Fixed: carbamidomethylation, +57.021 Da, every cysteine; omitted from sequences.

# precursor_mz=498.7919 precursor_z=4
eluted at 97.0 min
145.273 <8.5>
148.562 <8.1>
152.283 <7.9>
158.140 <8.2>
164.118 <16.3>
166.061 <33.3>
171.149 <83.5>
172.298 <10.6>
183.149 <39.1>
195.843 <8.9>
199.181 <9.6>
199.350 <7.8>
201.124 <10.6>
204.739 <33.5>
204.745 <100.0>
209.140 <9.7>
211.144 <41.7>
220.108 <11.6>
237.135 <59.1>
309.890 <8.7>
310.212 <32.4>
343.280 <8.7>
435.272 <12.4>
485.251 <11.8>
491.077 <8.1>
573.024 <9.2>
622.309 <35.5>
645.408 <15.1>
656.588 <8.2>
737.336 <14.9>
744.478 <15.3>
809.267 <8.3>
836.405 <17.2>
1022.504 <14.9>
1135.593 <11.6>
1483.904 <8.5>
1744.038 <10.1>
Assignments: a2 (171.149), internal PIV (310.212), b4 (435.272), y3 (485.251), y4 (622.309), b6 (645.408), y5 (737.336), b7 (744.478), y6 (836.405), y8 (1022.504), y9 (1135.593)
Match: VVVHPIVLLSVVDHFYR (confidence 0.99)
Monoisotopic mass: 1991.1357 Da
Matched intensity: 35%
Backbone bonds with an ion: 9 of 16
Observed mass: 1991.138 Da

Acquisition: Digested with trypsin. The mass spectrometer was Q Exactive.